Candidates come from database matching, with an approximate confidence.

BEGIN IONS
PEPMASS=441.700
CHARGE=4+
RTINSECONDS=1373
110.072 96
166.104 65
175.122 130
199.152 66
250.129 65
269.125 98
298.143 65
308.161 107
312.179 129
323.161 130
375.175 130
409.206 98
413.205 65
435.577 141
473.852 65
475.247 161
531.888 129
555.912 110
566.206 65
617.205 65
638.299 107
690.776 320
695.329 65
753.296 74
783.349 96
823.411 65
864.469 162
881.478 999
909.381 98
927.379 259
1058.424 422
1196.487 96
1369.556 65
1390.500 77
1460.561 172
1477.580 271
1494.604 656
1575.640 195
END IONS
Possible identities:
* VAVNGQHMC[Carbamidomethyl]EYYHR [almost certain, 99%]
Elemental formula: C75H110N24O22S2 | Monoisotopic mass: 1762.7668 Da | Bond coverage: 9 of 13 | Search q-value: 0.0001 | From protein: Galectin-9 (Lgals9, O08573) | Residues: 317-330 | Taxon: Mus musculus
Peaks accounted for:
110.072,imm H
175.122,y1
312.179,y2
375.175,y5-18^2
475.247,y3
531.888,y12^3
638.299,y4
690.776,y10^2
909.381,y6-18
927.379,y6
1058.424,y7
1477.580,y11-17
1494.604,y11
1575.640,y12-18

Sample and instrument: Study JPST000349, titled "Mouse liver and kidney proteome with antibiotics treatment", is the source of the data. This sample is of Mus musculus origin. Sample details: material: liver. The protein sample was treated with trypsin for digestion. Measurements were performed with TripleTOF 5600 as the instrument.